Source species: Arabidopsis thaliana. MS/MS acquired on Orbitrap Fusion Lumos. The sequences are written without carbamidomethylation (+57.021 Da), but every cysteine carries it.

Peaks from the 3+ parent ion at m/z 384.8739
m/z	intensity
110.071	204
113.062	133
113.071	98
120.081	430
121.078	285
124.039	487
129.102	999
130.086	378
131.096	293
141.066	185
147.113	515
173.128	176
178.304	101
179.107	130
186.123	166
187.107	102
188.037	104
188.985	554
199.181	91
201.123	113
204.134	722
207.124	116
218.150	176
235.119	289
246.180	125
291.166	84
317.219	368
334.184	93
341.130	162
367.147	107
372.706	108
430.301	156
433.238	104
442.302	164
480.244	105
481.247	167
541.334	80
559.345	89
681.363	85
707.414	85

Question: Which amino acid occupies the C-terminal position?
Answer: Lysine, i.e. K.

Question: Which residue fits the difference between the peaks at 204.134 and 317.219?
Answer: Delta = 113.085; match: leucine or isoleucine (L/I) (residue mass 113.084).

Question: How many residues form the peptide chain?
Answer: Its length is 10 residues.

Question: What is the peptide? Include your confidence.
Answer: GM[Oxidation]FNKELIGK
Assignment confidence: confident

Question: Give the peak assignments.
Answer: Imm-F = 120.081 | y1-H2O = 129.102 | y1-NH3 = 130.086 | b2-CH4SO = 141.066 | y1 = 147.113 | y2-H2O = 186.123 | y2-NH3 = 187.107 | y2 = 204.134 | y3 = 317.219 | y4 = 430.301 | y5-H2O = 541.334 | y5 = 559.345

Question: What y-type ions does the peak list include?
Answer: y1, y2, y3, y4 and y5.

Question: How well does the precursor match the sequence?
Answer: The expected m/z is 384.8742, making the error -0.9 ppm.

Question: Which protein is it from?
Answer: Formate dehydrogenase, chloroplastic/mitochondrial (FDH1, Q9S7E4), residues 269 to 278.